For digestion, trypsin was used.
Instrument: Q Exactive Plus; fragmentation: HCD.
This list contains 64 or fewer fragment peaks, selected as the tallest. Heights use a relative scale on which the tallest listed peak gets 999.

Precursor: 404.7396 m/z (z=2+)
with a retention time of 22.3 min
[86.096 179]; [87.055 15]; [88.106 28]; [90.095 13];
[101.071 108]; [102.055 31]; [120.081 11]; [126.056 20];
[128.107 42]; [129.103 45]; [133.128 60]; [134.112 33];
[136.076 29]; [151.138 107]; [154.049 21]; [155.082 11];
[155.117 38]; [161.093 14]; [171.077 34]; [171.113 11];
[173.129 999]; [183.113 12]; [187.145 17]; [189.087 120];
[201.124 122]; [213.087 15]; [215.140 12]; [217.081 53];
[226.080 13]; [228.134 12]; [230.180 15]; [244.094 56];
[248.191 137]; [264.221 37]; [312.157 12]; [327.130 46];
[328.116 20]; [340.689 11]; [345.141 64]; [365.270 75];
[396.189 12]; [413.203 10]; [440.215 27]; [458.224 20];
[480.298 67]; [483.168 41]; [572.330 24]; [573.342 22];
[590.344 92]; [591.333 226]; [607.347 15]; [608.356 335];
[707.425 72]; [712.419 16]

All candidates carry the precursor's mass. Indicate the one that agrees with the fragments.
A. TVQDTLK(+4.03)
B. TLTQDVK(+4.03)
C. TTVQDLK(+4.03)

A (TVQDTLK(+4.03)). Matched ions (b and y): 7 for A, 3 for B and 3 for C.

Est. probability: 0.99
Marked peaks: {"a2": 173.129, "y5": 608.356, "y5-NH3": 591.333, "imm L/I": 86.096, "b2": 201.124, "int DT-CO": 189.087, "imm Q": 101.071, "y1": 151.138, "y5-H2O": 590.344, "y3": 365.270, "y6": 707.425, "y4": 480.298, "int QDT": 345.141, "y1-H2O": 133.128, "int QD": 244.094, "int DT": 217.081, "int QDT-H2O": 327.130, "y2": 264.221, "y1-NH3": 134.112, "int QDTL": 458.224, "int TL-CO": 187.145, "int VQ": 228.134, "int TL": 215.140, "b3-NH3": 312.157, "b2-H2O": 183.113}